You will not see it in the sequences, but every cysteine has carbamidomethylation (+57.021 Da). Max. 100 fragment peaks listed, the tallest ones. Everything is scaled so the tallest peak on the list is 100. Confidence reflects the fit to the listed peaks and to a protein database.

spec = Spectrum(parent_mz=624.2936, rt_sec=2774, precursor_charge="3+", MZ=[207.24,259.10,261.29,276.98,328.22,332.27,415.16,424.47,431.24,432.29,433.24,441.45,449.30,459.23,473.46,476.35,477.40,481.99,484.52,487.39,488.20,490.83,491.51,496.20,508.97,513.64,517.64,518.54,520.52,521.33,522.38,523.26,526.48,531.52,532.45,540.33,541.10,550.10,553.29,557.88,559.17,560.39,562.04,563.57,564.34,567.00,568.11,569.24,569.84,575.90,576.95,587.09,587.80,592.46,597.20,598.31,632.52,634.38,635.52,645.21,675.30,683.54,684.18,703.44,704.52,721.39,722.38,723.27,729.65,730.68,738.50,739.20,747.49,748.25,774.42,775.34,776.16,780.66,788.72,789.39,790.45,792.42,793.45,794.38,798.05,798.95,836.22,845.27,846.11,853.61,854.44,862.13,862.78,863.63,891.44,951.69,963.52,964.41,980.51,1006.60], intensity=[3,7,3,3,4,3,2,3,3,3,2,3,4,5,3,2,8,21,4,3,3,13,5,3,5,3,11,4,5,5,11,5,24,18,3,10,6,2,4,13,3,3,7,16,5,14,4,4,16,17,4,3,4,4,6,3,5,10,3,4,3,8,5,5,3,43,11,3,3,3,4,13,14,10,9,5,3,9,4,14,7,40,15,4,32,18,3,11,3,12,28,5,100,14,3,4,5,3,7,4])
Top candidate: QKSSFASEDVASKQTEE (99%)
Modified residues: none; Elemental formula: C77H123N21O33; Precursor error: -0.1 ppm; Bonds covered: 10 of 16; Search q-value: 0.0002; From protein: Ran-specific GTPase-activating protein 1 (sbp1, Q09717); Residues: 17-33; Species: Schizosaccharomyces pombe; Observed mass: 1869.859 Da; Order not fixed by the main ion series: Q1-S4, F5-E8
Peak assignments: 431.24: b4; 481.99: b9-H2O++; 490.83: b9++; 531.52: b10-H2O++; 540.33: b10++; 567.00: b11-H2O++; 575.90: b11++; 634.38: y5; 635.52: y5 iso1; 683.54: b13++; 721.39: y6; 722.38: y6 iso1; 747.49: b14++; 774.42: y7-H2O; 792.42: y7; 793.45: y7 iso1; 798.05: b15++; 853.61: b16-H2O++; 862.78: b16++; 891.44: y8; 980.51: b9; 1006.60: y9

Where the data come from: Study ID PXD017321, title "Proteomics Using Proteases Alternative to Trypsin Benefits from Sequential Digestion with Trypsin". The sample analysed here came from Schizosaccharomyces pombe OY26. The sample: strain: oy26; material: whole cell lysate; extract: in-gel digest with GluC. The digesting enzyme was Glu-C. The spectra come from LTQ Orbitrap Elite, and fragmentation was by CID. MS2 resolution: low (0.5 m/z tolerance).